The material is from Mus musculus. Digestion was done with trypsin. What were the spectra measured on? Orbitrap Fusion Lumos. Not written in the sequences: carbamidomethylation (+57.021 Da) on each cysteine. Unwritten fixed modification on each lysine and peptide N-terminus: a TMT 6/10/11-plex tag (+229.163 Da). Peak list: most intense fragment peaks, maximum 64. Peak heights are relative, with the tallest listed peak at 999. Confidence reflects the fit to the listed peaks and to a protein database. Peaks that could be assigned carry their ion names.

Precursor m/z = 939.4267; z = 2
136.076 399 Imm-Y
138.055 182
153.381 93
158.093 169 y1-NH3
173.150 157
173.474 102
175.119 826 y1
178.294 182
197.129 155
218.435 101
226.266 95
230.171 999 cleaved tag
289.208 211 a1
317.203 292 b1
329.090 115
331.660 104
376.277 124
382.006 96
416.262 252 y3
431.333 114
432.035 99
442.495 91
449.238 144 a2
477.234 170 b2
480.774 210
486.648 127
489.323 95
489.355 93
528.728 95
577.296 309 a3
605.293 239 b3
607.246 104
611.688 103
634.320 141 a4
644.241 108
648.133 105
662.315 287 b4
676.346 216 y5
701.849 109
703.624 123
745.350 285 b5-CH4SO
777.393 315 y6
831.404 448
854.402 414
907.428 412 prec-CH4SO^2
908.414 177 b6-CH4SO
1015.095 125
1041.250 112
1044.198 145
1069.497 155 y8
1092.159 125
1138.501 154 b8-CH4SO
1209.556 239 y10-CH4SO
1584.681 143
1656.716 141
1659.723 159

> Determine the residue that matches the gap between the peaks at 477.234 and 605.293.
Taking the difference yields 128.059, in agreement with glutamine (Q), residue mass 128.059.

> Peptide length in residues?
Its length is 13 residues.

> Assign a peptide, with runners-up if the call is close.
SCQGM[Oxidation]YETMEQLR, probability 99%

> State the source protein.
TBC1 domain family member 10B (Tbc1d10b, Q8BHL3), residues 558 to 570.